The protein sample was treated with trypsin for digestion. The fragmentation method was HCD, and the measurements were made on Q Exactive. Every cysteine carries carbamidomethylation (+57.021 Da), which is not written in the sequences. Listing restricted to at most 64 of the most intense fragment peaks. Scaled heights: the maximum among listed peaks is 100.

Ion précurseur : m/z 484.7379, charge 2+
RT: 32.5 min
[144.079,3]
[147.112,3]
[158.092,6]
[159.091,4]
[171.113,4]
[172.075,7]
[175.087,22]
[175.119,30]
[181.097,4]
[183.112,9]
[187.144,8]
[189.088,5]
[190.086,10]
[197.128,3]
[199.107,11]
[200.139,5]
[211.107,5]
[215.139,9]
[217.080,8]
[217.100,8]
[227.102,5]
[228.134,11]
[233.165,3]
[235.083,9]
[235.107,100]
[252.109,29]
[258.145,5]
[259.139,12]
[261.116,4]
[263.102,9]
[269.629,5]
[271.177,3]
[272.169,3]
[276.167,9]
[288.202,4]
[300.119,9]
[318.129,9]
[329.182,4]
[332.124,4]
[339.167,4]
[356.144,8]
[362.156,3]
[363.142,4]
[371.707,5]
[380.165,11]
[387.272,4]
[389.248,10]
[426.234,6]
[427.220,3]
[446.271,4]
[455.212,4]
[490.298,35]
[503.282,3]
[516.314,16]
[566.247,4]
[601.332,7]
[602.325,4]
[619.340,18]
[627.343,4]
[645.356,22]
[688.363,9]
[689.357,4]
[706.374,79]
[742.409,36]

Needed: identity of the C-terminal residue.
Residue: arginine (R).

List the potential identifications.
DFSETLTR - 99%

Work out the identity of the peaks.
235.11 [a_2] | 706.37 [y_6] | 490.30 [y_4] | 175.12 [y_1] | 619.34 [y_5] | 259.14 [y_2-NH3] | 389.25 [y_3] | 300.12 [SET-H2O internal] | 318.13 [SET internal] | 215.14 [TL internal] | 688.36 [y_6-H2O] | 276.17 [y_2] | 263.10 [b_2] | 187.14 [TL-CO internal] | 217.08 [SE internal] | 601.33 [y_5-H2O] | 158.09 [y_1-NH3] | 189.09 [SE-CO internal] | 332.12 [b_3-H2O] | 427.22 [y_7++] | 197.13 [TL-H2O internal]

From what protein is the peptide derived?
Endoplasmic reticulum chaperone BIP (MMYC01_202884, A0A175WAG9), residues 336 to 343 (not unique: other genes encoding it, 1).